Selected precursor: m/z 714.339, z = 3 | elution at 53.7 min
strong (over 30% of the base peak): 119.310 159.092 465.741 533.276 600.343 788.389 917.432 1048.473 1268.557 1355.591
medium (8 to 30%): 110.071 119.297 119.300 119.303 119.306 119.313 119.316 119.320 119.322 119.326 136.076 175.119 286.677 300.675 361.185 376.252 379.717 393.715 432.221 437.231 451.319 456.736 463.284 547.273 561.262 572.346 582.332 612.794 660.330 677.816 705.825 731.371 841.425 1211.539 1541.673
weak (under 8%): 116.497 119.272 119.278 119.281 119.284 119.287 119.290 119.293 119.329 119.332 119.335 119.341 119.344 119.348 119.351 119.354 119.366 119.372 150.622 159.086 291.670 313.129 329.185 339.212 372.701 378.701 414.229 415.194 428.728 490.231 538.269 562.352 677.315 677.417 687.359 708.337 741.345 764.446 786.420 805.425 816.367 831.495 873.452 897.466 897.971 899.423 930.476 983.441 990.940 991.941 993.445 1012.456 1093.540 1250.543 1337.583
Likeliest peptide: [TMTpro]-ASHWSGYMEGAVEAGER (99%)
Modified residues: a TMTpro tag on the N-terminus | Elemental formula: C86[13C]7H138N24[15N]2O30S | Share of listed intensity explained: 68% | Bond coverage: 15 of 16 | Taxon: Mus musculus | Precursor neutral mass: 2139.995 Da | Stretches of unproven order: G15-E16
Explained peaks: 110.071 H immonium; 136.076 Y immonium; 159.092 W immonium; 175.119 y1; 291.670 b3-H2O++; 300.675 b3++; 361.185 y3; 376.252 b1; 393.715 b4++; 415.194 y4-NH3; 432.221 y4; 437.231 b5++; 456.736 b6-H2O++; 463.284 b2; 465.741 b6++; 538.269 b7-H2O++; 547.273 b7++; 561.262 y5; 572.346 a3; 582.332 b3-H2O; 600.343 b3; 612.794 b8++; 660.330 y6; 677.315 b9++; 677.816 b9++ isotope; 705.825 b10++; 708.337 parent-H2O+++; 731.371 y7; 741.345 b11++; 786.420 b4; 788.389 y8; 873.452 b5; 899.423 y9-H2O; 917.432 y9; 930.476 b6; 1048.473 y10; 1093.540 b7; 1211.539 y11; 1250.543 y12-H2O; 1268.557 y12; 1337.583 y13-H2O; 1355.591 y13; 1541.673 y14

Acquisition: The sample under study is from Mus musculus. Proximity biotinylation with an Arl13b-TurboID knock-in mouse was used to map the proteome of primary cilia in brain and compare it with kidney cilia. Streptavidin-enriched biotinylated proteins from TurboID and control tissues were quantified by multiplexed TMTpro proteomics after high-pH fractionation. Experimental condition: extract: streptavidin-enriched biotinylated proteins. Proteins were subjected to digestion with trypsin. Fragmentation technique: HCD.